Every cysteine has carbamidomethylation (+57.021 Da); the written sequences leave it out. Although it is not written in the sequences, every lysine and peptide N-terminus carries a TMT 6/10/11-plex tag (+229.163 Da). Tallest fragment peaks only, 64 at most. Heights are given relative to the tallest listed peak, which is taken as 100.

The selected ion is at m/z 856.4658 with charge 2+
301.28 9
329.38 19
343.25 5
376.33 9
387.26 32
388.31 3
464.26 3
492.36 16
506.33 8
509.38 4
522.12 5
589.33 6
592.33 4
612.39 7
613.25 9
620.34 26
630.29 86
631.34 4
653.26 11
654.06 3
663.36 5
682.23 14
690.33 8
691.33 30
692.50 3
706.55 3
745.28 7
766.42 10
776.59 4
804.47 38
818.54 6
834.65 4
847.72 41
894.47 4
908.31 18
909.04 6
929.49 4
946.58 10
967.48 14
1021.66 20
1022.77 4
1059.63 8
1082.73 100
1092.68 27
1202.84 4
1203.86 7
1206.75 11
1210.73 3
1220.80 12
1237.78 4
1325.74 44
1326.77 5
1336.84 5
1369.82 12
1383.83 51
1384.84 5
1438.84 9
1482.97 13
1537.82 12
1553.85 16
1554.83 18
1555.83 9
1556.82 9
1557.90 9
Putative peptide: VYQAIYDQDLVR
Estimated probability: 99%
PTMs: only the fixed ones; Theoretical neutral mass: 1710.9144 Da; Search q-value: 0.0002; Precursor neutral mass: 1710.917 Da; Order not shown by the fragments: none
Fragment assignments:
301.28 9 a1
329.38 19 b1
343.25 5 unknown
376.33 9 unknown
387.26 32 y3
388.31 3 y3 isotope
464.26 3 a2
492.36 16 b2
506.33 8 unknown
509.38 4 unknown
522.12 5 unknown
589.33 6 unknown
592.33 4 a3
612.39 7 y5-H2O
613.25 9 y5-NH3
620.34 26 b3
630.29 86 y5
631.34 4 y5 isotope
653.26 11 unknown
654.06 3 unknown
663.36 5 a4
682.23 14 unknown
690.33 8 unknown
691.33 30 b4
692.50 3 unknown
706.55 3 unknown
745.28 7 y6
766.42 10 unknown
776.59 4 a5
804.47 38 b5
818.54 6 unknown
834.65 4 unknown
847.72 41 parent-H2O++
894.47 4 unknown
908.31 18 y7
909.04 6 unknown
929.49 4 unknown
946.58 10 unknown
967.48 14 b6
1021.66 20 y8
1022.77 4 y8 isotope
1059.63 8 unknown
1082.73 100 b7
1092.68 27 y9
1202.84 4 y10-H2O
1203.86 7 unknown
1206.75 11 unknown
1210.73 3 b8
1220.80 12 y10
1237.78 4 unknown
1325.74 44 b9
1326.77 5 b9 isotope
1336.84 5 unknown
1369.82 12 unknown
1383.83 51 y11
1384.84 5 y11 isotope
1438.84 9 b10
1482.97 13 unknown
1537.82 12 b11
1553.85 16 unknown
1554.83 18 unknown
1555.83 9 unknown
1556.82 9 unknown
1557.90 9 unknown

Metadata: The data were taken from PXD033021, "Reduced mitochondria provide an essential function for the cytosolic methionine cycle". In terms of species, the sample is from Paratrimastix pyriformis. Sample details: material: cells; tmt channels: differential centrifugation subcellular fractions (LOPIT). Protein digestion was performed with trypsin. MS instrument: Orbitrap Fusion | fragmentation: CID. MS2 resolution: low (0.5 m/z tolerance).